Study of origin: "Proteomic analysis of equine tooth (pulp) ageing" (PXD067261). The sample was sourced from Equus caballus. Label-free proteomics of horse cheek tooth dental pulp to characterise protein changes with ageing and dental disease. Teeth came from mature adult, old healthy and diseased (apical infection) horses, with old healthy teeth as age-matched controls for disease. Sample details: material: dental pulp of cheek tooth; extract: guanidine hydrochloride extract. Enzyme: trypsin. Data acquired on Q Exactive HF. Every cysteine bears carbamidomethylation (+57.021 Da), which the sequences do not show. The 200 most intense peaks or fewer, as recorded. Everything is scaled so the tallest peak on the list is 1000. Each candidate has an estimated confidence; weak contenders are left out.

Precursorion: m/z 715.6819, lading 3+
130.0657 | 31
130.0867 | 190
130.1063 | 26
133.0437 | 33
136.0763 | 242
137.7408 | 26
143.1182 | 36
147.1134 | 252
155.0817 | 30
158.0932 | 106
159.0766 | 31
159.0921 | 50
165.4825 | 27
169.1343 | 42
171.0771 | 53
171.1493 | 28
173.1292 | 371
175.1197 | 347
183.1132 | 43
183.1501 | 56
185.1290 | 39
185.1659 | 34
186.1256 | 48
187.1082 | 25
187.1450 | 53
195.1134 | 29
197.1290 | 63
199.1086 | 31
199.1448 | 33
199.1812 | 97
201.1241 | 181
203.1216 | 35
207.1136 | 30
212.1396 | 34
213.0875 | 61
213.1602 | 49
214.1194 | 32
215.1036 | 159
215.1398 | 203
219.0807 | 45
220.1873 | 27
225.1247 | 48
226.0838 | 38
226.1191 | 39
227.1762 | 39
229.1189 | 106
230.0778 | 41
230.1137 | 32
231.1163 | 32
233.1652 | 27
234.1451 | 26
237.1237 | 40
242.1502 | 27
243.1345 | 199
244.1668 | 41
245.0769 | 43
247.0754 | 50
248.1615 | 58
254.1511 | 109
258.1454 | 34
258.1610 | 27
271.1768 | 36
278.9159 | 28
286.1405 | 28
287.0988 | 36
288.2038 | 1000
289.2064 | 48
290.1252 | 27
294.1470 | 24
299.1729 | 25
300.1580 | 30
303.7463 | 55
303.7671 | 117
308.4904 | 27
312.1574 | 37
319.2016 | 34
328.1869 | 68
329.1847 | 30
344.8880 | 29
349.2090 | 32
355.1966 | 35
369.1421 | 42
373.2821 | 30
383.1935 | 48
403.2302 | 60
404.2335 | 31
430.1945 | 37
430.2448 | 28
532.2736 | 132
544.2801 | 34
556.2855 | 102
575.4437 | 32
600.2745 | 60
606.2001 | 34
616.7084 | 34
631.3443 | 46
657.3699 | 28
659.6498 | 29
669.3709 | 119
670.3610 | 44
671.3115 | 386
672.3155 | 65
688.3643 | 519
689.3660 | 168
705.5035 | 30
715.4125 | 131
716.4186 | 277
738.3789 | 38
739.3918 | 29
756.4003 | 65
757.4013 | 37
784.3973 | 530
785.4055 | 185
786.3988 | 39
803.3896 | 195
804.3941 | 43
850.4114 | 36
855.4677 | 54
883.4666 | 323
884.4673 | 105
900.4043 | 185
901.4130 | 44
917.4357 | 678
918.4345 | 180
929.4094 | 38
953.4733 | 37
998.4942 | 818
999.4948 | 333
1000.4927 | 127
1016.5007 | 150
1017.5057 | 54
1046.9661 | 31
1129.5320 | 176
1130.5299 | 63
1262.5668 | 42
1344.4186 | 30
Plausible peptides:
* DQREAALVDMVNDGVEDLR | 0.99
Modifications: none
Chemical formula: C87H145N27O34S
Monoisotopic mass: 2144.0168 Da
Error: +3.3 ppm
From protein: Glutathione S-transferase (LOC100053249, F6VSN2)
Organism: Equus caballus
Neutral mass: 2144.024 Da
Peak annotations: 158.0932 y1-NH3, 175.1197 y1, 185.1290 AL internal, 185.1659 LV-CO internal, 186.1256 VN-CO internal, 187.1082 VD-CO internal, 201.1241 VE-CO internal, 203.1216 MV-CO internal, 213.1602 LV internal, 214.1194 VN internal, 215.1036 VD internal, 219.0807 DM-CO internal, 226.0838 b2-H2O, 229.1189 VE internal, 230.0778 ND internal, 231.1163 MV internal, 245.0769 ED internal, 247.0754 DM internal, 271.1768 y2-NH3, 286.1405 GVE internal, 287.0988 NDG internal, 288.2038 y2, 289.2064 y2 M+1, 328.1869 LVD internal, 403.2302 y3, 404.2335 y3 M+1, 532.2736 y4, 600.2745 b5, 631.3443 y5, 670.3610 y6-H2O, 671.3115 b6, 672.3155 b6 M+1, 688.3643 y6, 689.3660 y6 M+1, 756.4003 a7, 757.4013 a7 M+1, 784.3973 b7, 785.4055 b7 M+1, 803.3896 y7, 804.3941 y7 M+1, 855.4677 a8, 883.4666 b8, 884.4673 b8 M+1, 900.4043 y8-NH3, 901.4130 y8-NH3 M+1, 917.4357 y8, 918.4345 y8 M+1, 929.4094 b17++, 998.4942 b9, 999.4948 b9 M+1, 1000.4927 b9 M+2, 1016.5007 y9, 1017.5057 y9 M+1, 1129.5320 b10, 1130.5299 b10 M+1, 1262.5668 y11